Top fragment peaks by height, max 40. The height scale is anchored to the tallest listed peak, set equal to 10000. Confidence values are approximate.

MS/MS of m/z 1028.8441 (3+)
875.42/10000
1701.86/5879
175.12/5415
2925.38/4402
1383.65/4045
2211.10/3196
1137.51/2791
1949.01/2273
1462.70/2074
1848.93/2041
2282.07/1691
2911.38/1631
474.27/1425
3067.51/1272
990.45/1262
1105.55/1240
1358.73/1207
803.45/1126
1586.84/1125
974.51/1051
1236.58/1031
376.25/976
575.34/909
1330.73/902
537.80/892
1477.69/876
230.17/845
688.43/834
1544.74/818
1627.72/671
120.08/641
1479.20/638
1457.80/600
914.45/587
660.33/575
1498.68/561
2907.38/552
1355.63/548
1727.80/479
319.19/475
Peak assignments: 175.12 [y1 +R]; 474.27 [y4 +IAD]; 660.33 [y6 +GE]; 875.42 [y9 +GGT]; 990.45 [y10 +D]; 1137.51 [y11 +F]; 1236.58 [y12 +V]; 1383.65 [y13 +F]; 1498.68 [y14 +D]; 1627.72 [y15 +E]; 2282.07 [y21]; 376.25 [b1 +(+304.21)-A]; 575.34 [b3 +QA]; 688.43 [b4 +L]; 803.45 [b5 +D]; 537.80 [b7++ +RD]; 1358.73 [b10 +GNL]; 1457.80 [b11 +V]; 1586.84 [b12 +E]; 1701.86 [b13 +D]; 1848.93 [b14 +F]; 974.51 [b15++ +V]; 1105.55 [b17++ +FD]; 1330.73 [a10]; 120.08 [imm. F]
Putative IDs:
* (+304.21)-AQALDRDGNLVEDFVFDGGTGEIADR [high]
PTMs: a TMTpro tag on the N-terminus; Monoisotopic mass: 3083.5121 Da; Mass error: -0.5 ppm; Bond coverage: 16 of 25; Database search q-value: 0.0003; Protein: L-2-hydroxyglutarate dehydrogenase, mitochondrial (L2hgdh, Q91YP0); Position in protein: 407-432; Protein's organism: Mus musculus; Observed mass: 3083.510 Da; Order taken from the database: Q2-A3, R6-D7, G8-L10, G18-T20, G21-E22, I23-D25

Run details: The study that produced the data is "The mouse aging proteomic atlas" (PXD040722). Sample origin: Mus musculus. Recorded for this sample: strain: C57BL/6J; genotype: wild type; mixed in run: ages 6, 15, 24 and 30 months. Protease for the digest: trypsin. These spectra were measured on Orbitrap Fusion Lumos.